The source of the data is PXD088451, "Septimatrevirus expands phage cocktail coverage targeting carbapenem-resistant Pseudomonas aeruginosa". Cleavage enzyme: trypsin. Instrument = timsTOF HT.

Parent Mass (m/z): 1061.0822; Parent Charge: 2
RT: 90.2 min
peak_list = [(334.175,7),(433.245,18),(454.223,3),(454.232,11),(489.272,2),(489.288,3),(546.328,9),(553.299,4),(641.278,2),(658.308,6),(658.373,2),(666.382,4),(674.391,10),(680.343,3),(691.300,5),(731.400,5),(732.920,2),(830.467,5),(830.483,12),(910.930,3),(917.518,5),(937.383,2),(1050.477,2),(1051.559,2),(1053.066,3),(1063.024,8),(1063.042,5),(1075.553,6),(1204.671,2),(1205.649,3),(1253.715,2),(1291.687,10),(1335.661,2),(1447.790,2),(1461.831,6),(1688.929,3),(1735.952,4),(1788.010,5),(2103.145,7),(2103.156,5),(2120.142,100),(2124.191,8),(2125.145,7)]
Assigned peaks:
- b3, 433.245
- b7, 830.483
- y4, 454.232
- y12, 1291.687
- b5, 674.391
- b4, 546.328
- b2, 334.175
- b8, 917.518
- b6, 731.400
- y17, 1788.010
- y6, 666.382
- y5, 553.299
- y16, 1688.929
- y14, 1447.790
- y11, 1204.671
Interpretation: (cam)-YLVLQGVSPAQLELVSYGK (75%)
Neutral mass: 2120.150 Da